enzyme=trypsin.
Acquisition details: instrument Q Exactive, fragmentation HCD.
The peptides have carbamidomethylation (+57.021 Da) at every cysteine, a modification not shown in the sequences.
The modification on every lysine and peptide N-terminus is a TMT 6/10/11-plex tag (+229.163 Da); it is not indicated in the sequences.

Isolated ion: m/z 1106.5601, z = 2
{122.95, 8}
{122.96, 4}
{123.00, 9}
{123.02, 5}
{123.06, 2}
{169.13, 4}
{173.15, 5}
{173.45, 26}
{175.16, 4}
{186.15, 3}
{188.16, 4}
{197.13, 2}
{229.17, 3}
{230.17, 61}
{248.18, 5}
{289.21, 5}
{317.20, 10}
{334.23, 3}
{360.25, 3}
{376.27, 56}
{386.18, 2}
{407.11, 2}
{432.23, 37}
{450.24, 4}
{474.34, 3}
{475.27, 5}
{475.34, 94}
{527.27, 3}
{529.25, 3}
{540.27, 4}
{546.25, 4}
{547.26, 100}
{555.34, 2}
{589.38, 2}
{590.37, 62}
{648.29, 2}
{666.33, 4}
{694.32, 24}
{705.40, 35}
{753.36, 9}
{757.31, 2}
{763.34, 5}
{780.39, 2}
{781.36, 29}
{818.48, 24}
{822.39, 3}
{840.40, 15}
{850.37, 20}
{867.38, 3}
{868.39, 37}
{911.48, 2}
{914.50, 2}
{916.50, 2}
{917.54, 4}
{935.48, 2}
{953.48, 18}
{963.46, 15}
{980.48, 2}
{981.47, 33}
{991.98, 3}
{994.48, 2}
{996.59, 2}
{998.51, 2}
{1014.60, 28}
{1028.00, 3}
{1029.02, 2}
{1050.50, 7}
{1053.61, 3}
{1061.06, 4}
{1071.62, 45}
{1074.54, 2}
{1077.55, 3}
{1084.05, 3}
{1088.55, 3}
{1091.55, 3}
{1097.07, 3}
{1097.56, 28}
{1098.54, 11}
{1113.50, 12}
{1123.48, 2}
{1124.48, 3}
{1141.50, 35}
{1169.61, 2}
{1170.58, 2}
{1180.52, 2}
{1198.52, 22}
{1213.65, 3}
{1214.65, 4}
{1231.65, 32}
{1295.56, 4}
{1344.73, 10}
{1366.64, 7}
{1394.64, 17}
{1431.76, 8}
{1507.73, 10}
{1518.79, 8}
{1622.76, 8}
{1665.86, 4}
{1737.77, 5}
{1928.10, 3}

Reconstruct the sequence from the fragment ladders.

Precursor: m/z 1106.5601; charge: 2+; neutral mass: 2211.106 Da.

y ions: C-terminus first, starting mass water plus a proton (19.018):
y1 376.27: +357.25 = K(+229.16)
y2 475.34: +99.07 = V
y3 590.37: +115.03 = D
y4 705.40: +115.03 = D
y5 818.48: +113.08 = L/I
y6 917.54: +99.06 = V
y7 1014.60: +97.06 = P
y8 1071.62: +57.02 = G
y9 1231.65: +160.03 = C(+57.02)
y10 1344.73: +113.08 = L/I
y11 1431.76: +87.03 = S
y12 1518.79: +87.03 = S
y13 1665.86: +147.07 = F
From the end of the y ladder to the whole peptide (MH+): 546.25 = an unresolved gap

b-ion ladder, read starting at the N-terminus, from a single proton (1.007):
b1 317.20: +316.19 = S with the terminal +229.16
b2 432.23: +115.03 = D
b3 547.26: +115.03 = D
b4 694.32: +147.06 = F
b5 781.36: +87.04 = S
b6 868.39: +87.03 = S
b7 981.47: +113.08 = L/I
b8 1141.50: +160.03 = C(+57.02)
b9 1198.52: +57.02 = G
b11 1394.64: +196.12 = a gap that could be P + V
b12 1507.73: +113.09 = L/I
b13 1622.76: +115.03 = D
b14 1737.77: +115.01 = D
From the last b ion to the whole peptide (MH+ - H2O): 456.33 = a gap that could be K(+229.16) + V

Peptide match SDDFSSLCGPVIDDVK; calc. mass 2211.113 Da. The ladders do not distinguish L from I.

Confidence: 0.99
Ions assigned: internal PV-CO = 169.13, internal PV = 197.13, intact tag = 230.17, a1 = 289.21, b1 = 317.20, y1 = 376.27, b2 = 432.23, y2 = 475.34, b3-H2O = 529.25, internal PVIDD = 540.27, b3 = 547.26, y3 = 590.37, a4 = 666.33, b4 = 694.32, y4 = 705.40, a5 = 753.36, b5-H2O = 763.34, b5 = 781.36, y5 = 818.48, a6 = 840.40, b6-H2O = 850.37, b6 = 868.39, y6 = 917.54, a7 = 953.48, b7-H2O = 963.46, b7 = 981.47, y7-H2O = 996.59, y7 = 1014.60, y8-H2O = 1053.61, y8 = 1071.62, precursor-H2O^2 = 1097.56, a8 = 1113.50, b8 = 1141.50, b9-H2O = 1180.52, b9 = 1198.52, y9-H2O = 1213.65, y9-H2O isotope = 1214.65, y9 = 1231.65, y10 = 1344.73, a11 = 1366.64, b11 = 1394.64, y11 = 1431.76, b12 = 1507.73, y12 = 1518.79, b13 = 1622.76, y13 = 1665.86, b14 = 1737.77